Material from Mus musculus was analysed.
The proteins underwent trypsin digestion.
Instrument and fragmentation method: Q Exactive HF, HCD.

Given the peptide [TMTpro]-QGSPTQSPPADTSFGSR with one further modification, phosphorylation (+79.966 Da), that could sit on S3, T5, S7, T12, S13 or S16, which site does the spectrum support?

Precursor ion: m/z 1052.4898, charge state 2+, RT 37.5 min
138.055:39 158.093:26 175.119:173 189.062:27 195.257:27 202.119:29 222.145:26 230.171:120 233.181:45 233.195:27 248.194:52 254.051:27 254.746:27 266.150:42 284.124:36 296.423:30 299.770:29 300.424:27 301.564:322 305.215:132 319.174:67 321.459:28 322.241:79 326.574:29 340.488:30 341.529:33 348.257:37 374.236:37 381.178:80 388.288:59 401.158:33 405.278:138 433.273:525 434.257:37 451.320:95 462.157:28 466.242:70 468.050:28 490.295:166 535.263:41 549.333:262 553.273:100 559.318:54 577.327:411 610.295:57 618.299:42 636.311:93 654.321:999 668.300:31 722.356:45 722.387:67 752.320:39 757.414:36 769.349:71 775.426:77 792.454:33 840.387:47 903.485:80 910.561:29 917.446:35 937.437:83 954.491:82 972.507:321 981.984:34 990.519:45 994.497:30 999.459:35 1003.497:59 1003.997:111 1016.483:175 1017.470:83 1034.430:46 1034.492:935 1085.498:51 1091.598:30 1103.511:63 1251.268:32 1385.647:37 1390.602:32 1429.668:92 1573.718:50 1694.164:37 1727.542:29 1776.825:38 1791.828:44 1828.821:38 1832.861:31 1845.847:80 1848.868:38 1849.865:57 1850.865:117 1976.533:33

It is S7, and not T5, that fits b5 at 775.426 and b6 at 903.485. Take b3 at 577.327, b5 at 775.426 and b6 at 903.485: this evidence fits S7 and not S3. Compatible with y6 at 654.321, y9 at 937.437 and y10 at 1034.492: S7. Not compatible: T12. The site is S7, that is, [TMTpro]-QGSPTQS[Phospho]PPADTSFGSR.

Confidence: 99%
Assignments:
- 158.093: y1-NH3
- 175.119: y1
- 266.150: internal-PPA
- 284.124: internal-PAD
- 305.215: tag ion
- 319.174: y3
- 381.178: internal-PPAD
- 405.278: a1
- 433.273: b1
- 466.242: y4
- 490.295: b2
- 535.263: y5-H2O
- 549.333: a3
- 553.273: y5
- 559.318: b3-H2O
- 577.327: b3
- 636.311: y6-H2O
- 654.321: y6
- 752.320: y7-NH3
- 757.414: b5-H2O
- 769.349: y7
- 775.426: b5
- 840.387: y8
- 903.485: b6
- 937.437: y9
- 972.507: b7-H3PO4
- 1003.497: parent-H3PO4^2
- 1003.997: parent-H3PO4^2 M+1
- 1016.483: y10-H2O
- 1017.470: y10-NH3
- 1034.492: y10
- 1103.511: y11-H3PO4
- 1429.668: y14-H3PO4
- 1573.718: y16-H3PO4